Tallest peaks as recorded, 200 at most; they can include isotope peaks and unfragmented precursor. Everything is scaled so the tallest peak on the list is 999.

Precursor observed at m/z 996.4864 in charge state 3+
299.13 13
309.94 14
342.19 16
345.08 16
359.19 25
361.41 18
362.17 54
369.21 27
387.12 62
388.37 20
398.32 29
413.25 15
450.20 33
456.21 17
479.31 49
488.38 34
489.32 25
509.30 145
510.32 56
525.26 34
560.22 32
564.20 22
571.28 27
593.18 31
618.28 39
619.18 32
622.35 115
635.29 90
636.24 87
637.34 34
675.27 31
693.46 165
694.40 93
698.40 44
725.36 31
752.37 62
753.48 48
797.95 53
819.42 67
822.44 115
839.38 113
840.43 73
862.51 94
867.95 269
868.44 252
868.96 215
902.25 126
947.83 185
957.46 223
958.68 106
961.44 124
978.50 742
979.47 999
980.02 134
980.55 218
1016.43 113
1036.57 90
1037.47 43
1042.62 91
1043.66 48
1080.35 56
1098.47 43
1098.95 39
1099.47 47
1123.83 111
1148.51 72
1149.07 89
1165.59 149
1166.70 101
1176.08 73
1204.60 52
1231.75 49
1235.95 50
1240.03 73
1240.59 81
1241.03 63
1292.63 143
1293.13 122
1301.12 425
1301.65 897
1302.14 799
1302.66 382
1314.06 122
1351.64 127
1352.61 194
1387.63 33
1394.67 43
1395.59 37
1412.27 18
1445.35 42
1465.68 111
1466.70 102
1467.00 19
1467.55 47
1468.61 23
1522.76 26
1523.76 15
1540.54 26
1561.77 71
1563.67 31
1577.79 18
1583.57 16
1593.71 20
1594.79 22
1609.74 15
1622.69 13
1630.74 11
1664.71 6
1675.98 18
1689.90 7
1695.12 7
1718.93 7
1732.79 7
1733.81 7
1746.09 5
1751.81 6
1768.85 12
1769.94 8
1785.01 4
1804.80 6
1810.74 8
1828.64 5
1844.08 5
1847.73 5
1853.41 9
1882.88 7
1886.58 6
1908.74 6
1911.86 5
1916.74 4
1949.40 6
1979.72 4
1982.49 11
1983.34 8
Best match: VDATPEESKPINLQNGEEDEVALFSQK, probability 0.99
Precursor error: -1.1 ppm; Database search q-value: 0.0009; Order not shown by the fragments: V1-T4, P5-E7, P10-L13, G16-E17, D19-E20, S25-K27
Annotation:
359.19: a4
362.17: y3
369.21: b4-H2O
387.12: b4
479.31: b9²⁺
509.30: y4
510.32: y4 M+1
622.35: y5
693.46: y6
694.40: y6 M+1
867.95: y23³⁺
957.46: b9
1016.43: y18²⁺
1036.57: y9
1080.35: y19²⁺
1098.47: b20²⁺
1123.83: y20²⁺
1165.59: y10
1166.70: y10 M+1
1240.59: b23²⁺
1292.63: y23-NH3²⁺ or y23-H2O²⁺
1301.12: y23²⁺
1314.06: b24²⁺
1351.64: y12
1394.67: b13
1395.59: b13 M+1
1465.68: y13
1466.70: y13 M+1
1522.76: b14
1523.76: b14 M+1
1593.71: y14
1594.79: y14 M+1

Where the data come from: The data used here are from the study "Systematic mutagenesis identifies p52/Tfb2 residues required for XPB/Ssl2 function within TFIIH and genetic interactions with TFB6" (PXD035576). Sample species: Saccharomyces cerevisiae. Experimental condition: material: Rad3-protein A immunoprecipitate (TFIIH) from whole-cell extract; medium: CSM minus leucine; extract: IgG pull-down, TEV elution, trypsin digest. The peptides result from digestion with trypsin. Run on Orbitrap Eclipse. Fragment tolerance: 0.5 m/z.